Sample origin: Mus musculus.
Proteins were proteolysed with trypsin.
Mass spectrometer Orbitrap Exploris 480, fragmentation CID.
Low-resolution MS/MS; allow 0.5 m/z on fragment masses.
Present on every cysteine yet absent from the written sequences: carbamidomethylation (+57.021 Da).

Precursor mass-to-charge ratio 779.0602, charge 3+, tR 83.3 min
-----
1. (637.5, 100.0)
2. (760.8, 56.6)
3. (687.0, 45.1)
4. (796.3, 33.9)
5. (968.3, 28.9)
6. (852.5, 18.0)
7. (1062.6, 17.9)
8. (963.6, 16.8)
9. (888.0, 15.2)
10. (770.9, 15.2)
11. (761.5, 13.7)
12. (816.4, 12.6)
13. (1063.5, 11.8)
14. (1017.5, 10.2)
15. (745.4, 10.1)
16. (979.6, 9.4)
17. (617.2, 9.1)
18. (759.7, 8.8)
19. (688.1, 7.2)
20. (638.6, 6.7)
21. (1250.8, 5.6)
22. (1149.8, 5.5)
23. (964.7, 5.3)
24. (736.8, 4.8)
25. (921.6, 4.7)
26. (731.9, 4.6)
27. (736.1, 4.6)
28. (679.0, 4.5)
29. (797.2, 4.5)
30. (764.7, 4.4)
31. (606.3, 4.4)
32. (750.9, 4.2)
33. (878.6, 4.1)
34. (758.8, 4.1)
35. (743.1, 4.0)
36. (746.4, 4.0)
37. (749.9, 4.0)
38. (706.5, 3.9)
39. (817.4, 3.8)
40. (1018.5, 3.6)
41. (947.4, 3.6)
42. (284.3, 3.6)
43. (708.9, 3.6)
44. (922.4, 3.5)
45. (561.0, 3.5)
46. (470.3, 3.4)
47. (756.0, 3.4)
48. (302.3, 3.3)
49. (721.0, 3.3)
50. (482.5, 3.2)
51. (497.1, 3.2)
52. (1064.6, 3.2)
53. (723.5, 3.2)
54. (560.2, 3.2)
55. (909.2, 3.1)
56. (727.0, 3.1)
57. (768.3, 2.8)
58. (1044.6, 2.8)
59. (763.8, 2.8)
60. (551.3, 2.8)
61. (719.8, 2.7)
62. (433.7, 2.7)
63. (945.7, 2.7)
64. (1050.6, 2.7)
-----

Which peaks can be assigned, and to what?
963.6 y8, 637.5 y11++, 760.8 y13++, 796.3 y14++, 852.5 y15++, 888.0 y16++, 968.3 y17++, 1017.5 y18++, 302.3 b2, 745.4 b6, 816.4 b7, 1062.6 b9, 284.3 b2-H2O, 1044.6 b9-H2O, 687.0 b12++ or y12++, 746.4 b6 13C, 817.4 b7 13C, 964.7 y8 13C, 1063.5 b9 13C

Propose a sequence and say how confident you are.
DWVCALAFVPGRPM[Oxidation]LLSACR
Probability correct: 98%

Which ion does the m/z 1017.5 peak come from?
Identity of m/z 1017.5: y18++ - the last 18 residues (VCALAFVPGRPMLLSACR), charge 2+.